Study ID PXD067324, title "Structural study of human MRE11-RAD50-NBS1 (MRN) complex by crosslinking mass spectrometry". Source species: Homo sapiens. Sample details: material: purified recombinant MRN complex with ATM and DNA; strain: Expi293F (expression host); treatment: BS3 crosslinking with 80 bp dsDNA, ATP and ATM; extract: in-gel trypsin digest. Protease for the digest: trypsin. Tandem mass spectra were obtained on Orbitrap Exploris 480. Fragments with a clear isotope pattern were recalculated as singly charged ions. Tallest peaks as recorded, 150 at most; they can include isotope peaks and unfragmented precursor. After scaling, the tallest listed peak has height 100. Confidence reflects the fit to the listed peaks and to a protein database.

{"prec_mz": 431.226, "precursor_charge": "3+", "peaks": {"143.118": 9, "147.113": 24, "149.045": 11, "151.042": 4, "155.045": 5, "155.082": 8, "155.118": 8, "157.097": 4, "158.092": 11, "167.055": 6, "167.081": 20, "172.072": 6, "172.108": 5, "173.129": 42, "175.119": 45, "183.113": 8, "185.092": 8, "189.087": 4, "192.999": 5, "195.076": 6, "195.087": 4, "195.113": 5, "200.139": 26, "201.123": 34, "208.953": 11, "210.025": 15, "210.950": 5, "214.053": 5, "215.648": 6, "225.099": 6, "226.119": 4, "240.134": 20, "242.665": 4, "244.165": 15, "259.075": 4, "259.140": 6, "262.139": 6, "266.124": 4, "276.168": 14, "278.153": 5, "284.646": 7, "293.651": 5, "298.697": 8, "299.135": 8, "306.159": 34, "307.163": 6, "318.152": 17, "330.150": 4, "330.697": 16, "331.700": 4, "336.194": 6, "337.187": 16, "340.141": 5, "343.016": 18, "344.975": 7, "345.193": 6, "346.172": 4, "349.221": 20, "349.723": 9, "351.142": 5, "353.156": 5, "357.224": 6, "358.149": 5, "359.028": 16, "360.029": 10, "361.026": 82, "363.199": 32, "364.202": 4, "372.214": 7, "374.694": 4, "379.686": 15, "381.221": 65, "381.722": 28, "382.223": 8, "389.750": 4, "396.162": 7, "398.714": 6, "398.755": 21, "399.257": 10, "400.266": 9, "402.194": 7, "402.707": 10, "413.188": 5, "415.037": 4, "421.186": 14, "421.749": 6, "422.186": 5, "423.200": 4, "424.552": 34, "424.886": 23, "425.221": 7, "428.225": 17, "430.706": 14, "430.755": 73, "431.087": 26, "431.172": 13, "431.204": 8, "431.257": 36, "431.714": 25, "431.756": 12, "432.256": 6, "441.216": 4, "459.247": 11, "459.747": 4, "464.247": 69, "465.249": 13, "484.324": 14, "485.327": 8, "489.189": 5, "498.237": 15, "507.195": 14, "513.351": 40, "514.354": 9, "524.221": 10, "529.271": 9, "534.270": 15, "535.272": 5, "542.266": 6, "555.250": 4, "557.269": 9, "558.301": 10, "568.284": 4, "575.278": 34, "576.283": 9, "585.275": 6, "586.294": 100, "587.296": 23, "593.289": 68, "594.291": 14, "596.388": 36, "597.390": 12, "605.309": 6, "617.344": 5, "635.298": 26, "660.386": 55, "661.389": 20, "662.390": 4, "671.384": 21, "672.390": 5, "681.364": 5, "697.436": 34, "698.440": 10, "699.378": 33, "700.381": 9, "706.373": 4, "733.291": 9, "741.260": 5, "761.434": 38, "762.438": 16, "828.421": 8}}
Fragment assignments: 158.09 is y1-17 | 175.12 is y1 | 259.14 is y2-17 | 276.17 is y2 | 284.65 is b6-18(2+) | 293.65 is b6(2+) | 346.17 is y3-17 | 363.20 is y3 | 364.20 is y3 M+1 | 428.23 is b4 | 464.25 is y4 | 465.25 is y4 M+1 | 529.27 is b5 | 558.30 is a6 | 568.28 is b6-18 | 575.28 is y5-18 | 576.28 is y5-18 M+1 | 586.29 is b6 | 587.30 is b6 M+1 | 593.29 is y5 | 594.29 is y5 M+1 | 671.38 is a7 | 672.39 is a7 M+1 | 681.36 is b7-18 | 699.38 is b7 | 700.38 is b7 M+1 | 706.37 is y6 | 828.42 is b8
Peptide candidates:
#1 GR(me2)ADTGLETSTR (0.85)
Calculated monoisotopic mass: 1290.6528 Da
Backbone bonds with an ion: 8 of 11
Neutral mass: 1290.656 Da
Residues the ladder does not order: G1-D4